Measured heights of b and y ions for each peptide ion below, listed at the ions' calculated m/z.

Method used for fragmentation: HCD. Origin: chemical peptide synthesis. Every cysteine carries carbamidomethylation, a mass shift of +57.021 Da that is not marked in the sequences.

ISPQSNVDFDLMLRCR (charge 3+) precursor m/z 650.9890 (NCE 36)
ion 175.119: 68 (y1)
ion 201.123: 101 (b2)
ion 335.150: 50 (y2)
ion 368.191: 10 (y5²⁺)
ion 424.733: 476 (y6²⁺)
ion 482.247: 15 (y7²⁺)
ion 555.781: 474 (y8²⁺)
ion 613.294: 188 (y9²⁺)
ion 662.829: 132 (y10²⁺)
ion 719.850: 209 (y11²⁺)
ion 763.366: 999 (y12²⁺)
ion 827.395: 429 (y13²⁺)
ion 848.459: 126 (y6)
ion 875.922: 315 (y14²⁺)
ion 919.438: 80 (y15²⁺)
ion 1110.555: 20 (y8)

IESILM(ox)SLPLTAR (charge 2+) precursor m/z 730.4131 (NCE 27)
ion 175.119: 51 (y1)
ion 243.134: 316 (b2)
ion 246.156: 63 (y2)
ion 330.166: 356 (b3)
ion 347.204: 94 (y3)
ion 379.232: 4 (y7²⁺)
ion 443.250: 240 (b4)
ion 452.750: 36 (y8²⁺)
ion 460.288: 27 (y4)
ion 509.292: 237 (y9²⁺)
ion 556.334: 92 (b5)
ion 557.341: 999 (y5)
ion 565.834: 31 (y10²⁺)
ion 609.350: 131 (y11²⁺)
ion 670.425: 204 (y6)
ion 673.871: 31 (y12²⁺)
ion 703.370: 53 (b6)
ion 757.457: 595 (y7)
ion 790.401: 53 (b7)
ion 903.486: 46 (b8)
ion 904.492: 670 (y8)
ion 1000.538: 14 (b9)
ion 1017.576: 600 (y9)
ion 1113.622: 6 (b10)
ion 1130.660: 79 (y10)
ion 1214.670: 4 (b11)
ion 1217.692: 202 (y11)
ion 1346.735: 17 (y12)

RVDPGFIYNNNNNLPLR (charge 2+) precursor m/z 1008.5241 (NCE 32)
ion 175.119: 57 (y1)
ion 256.177: 23 (b2)
ion 288.203: 3 (y2)
ion 371.204: 999 (b3)
ion 385.256: 35 (y3)
ion 498.340: 15 (y4)
ion 525.278: 5 (b5)
ion 612.383: 8 (y5)
ion 645.815: 2 (b11²⁺)
ion 672.346: 10 (b6)
ion 702.836: 4 (b12²⁺)
ion 726.426: 8 (y6)
ion 785.430: 15 (b7)
ion 840.469: 5 (y7)
ion 921.468: 4 (b16²⁺)
ion 948.494: 8 (b8)
ion 954.512: 5 (y8)
ion 1062.537: 4 (b9)
ion 1068.554: 8 (y9)
ion 1176.580: 2 (b10)
ion 1231.618: 7 (y10)
ion 1344.702: 6 (y11)
ion 1404.666: 3 (b12)
ion 1491.770: 6 (y12)
ion 1518.708: 4 (b13)
ion 1631.792: 5 (b14)
ion 1645.844: 94 (y14)

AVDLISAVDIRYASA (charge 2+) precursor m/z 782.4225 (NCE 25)
ion 171.113: 90 (b2)
ion 177.087: 115 (y2)
ion 248.124: 17 (y3)
ion 286.140: 482 (b3)
ion 399.224: 718 (b4)
ion 411.187: 23 (y4)
ion 512.308: 303 (b5)
ion 526.772: 4 (y10²⁺)
ion 567.289: 179 (y5)
ion 577.332: 55 (b11²⁺)
ion 583.314: 12 (y11²⁺)
ion 599.340: 104 (b6)
ion 639.856: 9 (y12²⁺)
ion 658.864: 34 (b12²⁺)
ion 670.377: 94 (b7)
ion 680.373: 215 (y6)
ion 694.383: 27 (b13²⁺)
ion 737.899: 17 (b14²⁺)
ion 769.445: 52 (b8)
ion 795.400: 315 (y7)
ion 884.472: 33 (b9)
ion 894.468: 330 (y8)
ion 965.505: 252 (y9)
ion 997.556: 12 (b10)
ion 1052.537: 999 (y10)
ion 1153.658: 68 (b11)
ion 1165.621: 260 (y11)
ion 1278.705: 28 (y12)
ion 1316.721: 20 (b12)
ion 1387.758: 52 (b13)
ion 1393.732: 53 (y13)

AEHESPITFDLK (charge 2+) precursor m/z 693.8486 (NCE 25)
ion 147.113: 73 (y1)
ion 201.087: 25 (b2)
ion 260.197: 255 (y2)
ion 338.146: 202 (b3)
ion 375.224: 39 (y3)
ion 433.206: 5 (b8²⁺)
ion 467.188: 218 (b4)
ion 522.292: 41 (y4)
ion 554.221: 185 (b5)
ion 564.254: 38 (b10²⁺)
ion 593.809: 999 (y10²⁺)
ion 623.340: 69 (y5)
ion 651.273: 5 (b6)
ion 658.330: 62 (y11²⁺)
ion 764.357: 60 (b7)
ion 833.477: 224 (y7)
ion 865.405: 25 (b8)
ion 920.509: 327 (y8)
ion 1012.473: 20 (b9)
ion 1049.551: 244 (y9)
ion 1127.500: 205 (b10)
ion 1186.610: 43 (y10)
ion 1240.584: 44 (b11)

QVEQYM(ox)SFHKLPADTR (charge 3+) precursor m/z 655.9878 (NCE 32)
ion 175.119: 204 (y1)
ion 228.134: 129 (b2)
ion 276.167: 999 (y2)
ion 280.145: 34 (y5²⁺)
ion 357.177: 63 (b3)
ion 469.264: 61 (y8²⁺)
ion 559.283: 475 (y5)
ion 586.315: 57 (y10²⁺)
ion 659.832: 88 (y11²⁺)
ion 672.367: 212 (y6)
ion 704.340: 29 (b11²⁺)
ion 741.364: 147 (y12²⁺)
ion 800.462: 141 (y7)
ion 805.393: 116 (y13²⁺)
ion 869.914: 118 (y14²⁺)
ion 919.449: 41 (y15²⁺)
ion 937.521: 88 (y8)
ion 1171.622: 45 (y10)